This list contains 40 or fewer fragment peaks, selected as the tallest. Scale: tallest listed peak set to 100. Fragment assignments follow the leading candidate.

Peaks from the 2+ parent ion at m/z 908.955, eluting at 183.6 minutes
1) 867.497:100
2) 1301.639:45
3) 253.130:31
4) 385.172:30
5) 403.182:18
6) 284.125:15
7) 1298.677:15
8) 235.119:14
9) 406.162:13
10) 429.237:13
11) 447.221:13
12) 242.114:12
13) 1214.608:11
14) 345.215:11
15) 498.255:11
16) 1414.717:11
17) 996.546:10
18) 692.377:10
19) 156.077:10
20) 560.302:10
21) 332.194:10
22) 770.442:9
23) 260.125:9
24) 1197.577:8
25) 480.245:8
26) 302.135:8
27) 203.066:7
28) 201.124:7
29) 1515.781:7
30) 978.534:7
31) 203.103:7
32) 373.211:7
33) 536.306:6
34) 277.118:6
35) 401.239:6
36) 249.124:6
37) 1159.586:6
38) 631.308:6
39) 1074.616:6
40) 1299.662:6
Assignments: y4 (332.19) | y5 +D (447.22) | y6 +I (560.30) | y8 +PL (770.44) | y9 +P (867.50) | y10 +E (996.55) | y11 +W(diox) (1214.61) | y12 +S (1301.64) | y13 +L (1414.72) | y14 +T (1515.78) | b2 +DS (203.07) | b3 +V (302.14) | b4 +T (403.18) | y2-NH3 (201.12) | y10-H2O (978.53) | y11-NH3 (1197.58) | b3-H2O (284.13) | b4-H2O (385.17) | b5-H2O (498.26) | internal SVTL (401.24) | internal PPLID (536.31)
Sequence: DSVTLSW(diox)EPPLIDGGAK
Assignment confidence: strong
Formula: C80H125N19O29 | From protein: Titin (TTN, Q8WZ42) | Residues: 26140-26156 | Precursor neutral mass: 1815.895 Da

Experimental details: Derived from Homo sapiens. Recorded for this sample: run type: pooled QC; method: Q Exactive HF-X, label-free data-dependent acquisition, unfractionated. The enzyme used for digestion was trypsin. Ion dissociation was performed by HCD.